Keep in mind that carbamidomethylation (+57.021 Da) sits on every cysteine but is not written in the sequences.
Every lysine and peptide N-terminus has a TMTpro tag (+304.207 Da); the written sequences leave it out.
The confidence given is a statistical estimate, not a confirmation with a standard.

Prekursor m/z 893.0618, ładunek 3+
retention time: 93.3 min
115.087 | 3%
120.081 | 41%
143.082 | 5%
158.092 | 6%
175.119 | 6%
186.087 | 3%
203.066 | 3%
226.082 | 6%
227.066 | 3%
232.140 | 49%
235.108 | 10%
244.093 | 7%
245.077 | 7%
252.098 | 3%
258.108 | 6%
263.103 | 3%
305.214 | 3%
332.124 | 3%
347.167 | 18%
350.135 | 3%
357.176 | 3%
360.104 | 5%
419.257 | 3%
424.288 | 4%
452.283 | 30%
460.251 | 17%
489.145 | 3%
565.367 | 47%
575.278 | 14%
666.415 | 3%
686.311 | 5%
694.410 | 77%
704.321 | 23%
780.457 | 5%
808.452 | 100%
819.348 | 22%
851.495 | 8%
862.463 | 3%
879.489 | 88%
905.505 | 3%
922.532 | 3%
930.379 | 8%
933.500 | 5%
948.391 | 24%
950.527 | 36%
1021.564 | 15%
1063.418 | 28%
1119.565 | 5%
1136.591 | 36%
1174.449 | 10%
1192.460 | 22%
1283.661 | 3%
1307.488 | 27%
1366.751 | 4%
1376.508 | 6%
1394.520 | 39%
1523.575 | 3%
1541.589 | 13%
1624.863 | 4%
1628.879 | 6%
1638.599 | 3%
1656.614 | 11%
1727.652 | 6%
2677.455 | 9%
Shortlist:
  FLENAAADFSDEDEDEDIDGR 0.99
Mods: only the fixed ones; Calculated monoisotopic mass: 2676.1636 Da; Mass error: +0.0 ppm; Intensity explained: 97%; Backbone bonds with an ion: 20 of 20; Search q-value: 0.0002; Order not shown by the fragments: none
Peaks accounted for: 115.087 -> AA-CO internal | 120.081 -> imm(F) | 143.082 -> AA internal | 158.092 -> y1-NH3 | 175.119 -> y1 | 186.087 -> NA internal | 203.066 -> SD internal | 226.082 -> EN-H2O internal | 227.066 -> DE-H2O internal | 232.140 -> y2 | 235.108 -> FS internal | 244.093 -> EN internal | 245.077 -> DE internal | 258.108 -> AAD internal | 263.103 -> DF internal | 305.214 -> intact tag | 332.124 -> DFS-H2O internal | 347.167 -> y3 | 350.135 -> DFS internal | 357.176 -> LEN internal | 360.104 -> DED internal | 424.288 -> a1 | 452.283 -> b1 | 460.251 -> y4 | 489.145 -> DEDE internal | 565.367 -> b2 | 575.278 -> y5 | 666.415 -> a3 | 686.311 -> y6-H2O | 694.410 -> b3 | 704.321 -> y6 | 780.457 -> a4 | 808.452 -> b4 | 819.348 -> y7 | 851.495 -> a5 | 862.463 -> b5-NH3 | 879.489 -> b5 | 922.532 -> a6 | 930.379 -> y8-H2O | 933.500 -> b6-NH3 | 948.391 -> y8 | 950.527 -> b6 | 1021.564 -> b7 | 1063.418 -> y9 | 1119.565 -> b8-NH3 | 1136.591 -> b8 | 1174.449 -> y10-H2O | 1192.460 -> y10 | 1283.661 -> b9 | 1307.488 -> y11 | 1376.508 -> y12-H2O | 1394.520 -> y12 | 1523.575 -> y13-H2O | 1541.589 -> y13 | 1638.599 -> y14-H2O | 1656.614 -> y14 | 1727.652 -> y15

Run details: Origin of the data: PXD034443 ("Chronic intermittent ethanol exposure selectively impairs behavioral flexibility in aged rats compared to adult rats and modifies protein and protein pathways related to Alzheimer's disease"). Origin (species): Rattus norvegicus. Recorded for this sample: material: hippocampus; time: young adult (8 weeks old at start); tmt mix: ethanol gavage and water gavage rats; fraction: 9. The protease used was trypsin. Data were collected on Q Exactive HF.